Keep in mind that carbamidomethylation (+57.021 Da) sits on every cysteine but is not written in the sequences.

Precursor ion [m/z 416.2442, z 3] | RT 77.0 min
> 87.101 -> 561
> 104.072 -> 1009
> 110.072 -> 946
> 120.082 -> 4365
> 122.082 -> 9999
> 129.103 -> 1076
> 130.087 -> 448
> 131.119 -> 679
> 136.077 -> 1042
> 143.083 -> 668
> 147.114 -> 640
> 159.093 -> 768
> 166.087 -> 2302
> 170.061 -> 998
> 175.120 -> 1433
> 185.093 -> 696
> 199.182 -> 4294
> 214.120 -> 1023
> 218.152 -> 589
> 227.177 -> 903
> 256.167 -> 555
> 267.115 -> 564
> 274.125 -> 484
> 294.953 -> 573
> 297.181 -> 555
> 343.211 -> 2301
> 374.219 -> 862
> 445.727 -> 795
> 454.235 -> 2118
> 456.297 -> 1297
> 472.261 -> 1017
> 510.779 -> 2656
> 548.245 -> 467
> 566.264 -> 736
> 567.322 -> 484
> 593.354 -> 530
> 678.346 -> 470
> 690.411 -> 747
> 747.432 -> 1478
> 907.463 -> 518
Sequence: LLLCGPHLPAR (confidence 0.99)
Chemical formula: C56H95N17O13S
Share of listed intensity explained: 40%
Bond coverage: 9 of 10
Precursor neutral mass: 1245.711 Da
Peak annotations:
> 87.101 -> 561 = ?
> 104.072 -> 1009 = ?
> 110.072 -> 946 = immonium H
> 120.082 -> 4365 = ?
> 122.082 -> 9999 = ?
> 129.103 -> 1076 = ?
> 130.087 -> 448 = ?
> 131.119 -> 679 = ?
> 136.077 -> 1042 = ?
> 143.083 -> 668 = ?
> 147.114 -> 640 = ?
> 159.093 -> 768 = ?
> 166.087 -> 2302 = ?
> 170.061 -> 998 = ?
> 175.120 -> 1433 = y1
> 185.093 -> 696 = ?
> 199.182 -> 4294 = a2
> 214.120 -> 1023 = ?
> 218.152 -> 589 = ?
> 227.177 -> 903 = b2
> 256.167 -> 555 = ?
> 267.115 -> 564 = ?
> 274.125 -> 484 = int LC
> 294.953 -> 573 = ?
> 297.181 -> 555 = y5^2
> 343.211 -> 2301 = y3
> 374.219 -> 862 = y7^2
> 445.727 -> 795 = ?
> 454.235 -> 2118 = y8^2
> 456.297 -> 1297 = y4
> 472.261 -> 1017 = ?
> 510.779 -> 2656 = y9^2
> 548.245 -> 467 = ?
> 566.264 -> 736 = ?
> 567.322 -> 484 = y10^2
> 593.354 -> 530 = y5
> 678.346 -> 470 = ?
> 690.411 -> 747 = y6
> 747.432 -> 1478 = y7
> 907.463 -> 518 = y8

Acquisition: The study's record names Ixodes scapularis and Oryctolagus cuniculus. The protein sample was treated with trypsin for digestion. The instrument in this experiment was Q Exactive HF.